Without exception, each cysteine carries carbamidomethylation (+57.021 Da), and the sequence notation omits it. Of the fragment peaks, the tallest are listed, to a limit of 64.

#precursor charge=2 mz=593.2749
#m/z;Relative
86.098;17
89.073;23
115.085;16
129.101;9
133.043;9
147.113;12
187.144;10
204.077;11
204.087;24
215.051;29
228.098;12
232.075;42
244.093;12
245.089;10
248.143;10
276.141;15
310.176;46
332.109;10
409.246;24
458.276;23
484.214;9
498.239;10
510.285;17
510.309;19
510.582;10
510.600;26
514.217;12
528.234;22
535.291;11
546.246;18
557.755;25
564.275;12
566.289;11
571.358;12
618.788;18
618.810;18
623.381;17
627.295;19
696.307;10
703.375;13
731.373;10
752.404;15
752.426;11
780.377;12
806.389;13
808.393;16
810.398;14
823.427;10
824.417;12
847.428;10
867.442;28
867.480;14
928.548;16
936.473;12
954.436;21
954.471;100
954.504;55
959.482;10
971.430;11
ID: ACSDELTVYK
ID confidence: confident, 99%
PTMs: only the fixed ones
Monoisotopic mass: 1184.5383 Da
Error: -2.6 ppm
Bonds covered: 9 of 9
Source protein: Sortilin-related receptor (SORL1, Q92673)
Protein's organism: Homo sapiens
Interpreted peaks: y1 (147.113), y2 (310.176), y3 (409.246), y4 (510.285), y5 (623.381), y6 (752.426), y7 (867.442), y8 (954.471), y9(2+) (557.755), b2 (232.075), y1-H2O (129.101), y8-H2O (936.473), a2 (204.077), int. SDE (332.109), imm L/I (86.098), imm C(cam) (133.043)

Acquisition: Source organism: Homo sapiens. Shotgun proteome profiling of a human induced pluripotent stem cell line using a long monolithic silica C18 column without prefractionation. Replicate injections were measured to build a protein database; no experimental comparison is designed. Recorded for this sample: material: induced pluripotent stem cells; strain: 32R1-P32. Peptides were generated by digestion with trypsin. Instrument | TripleTOF 5600.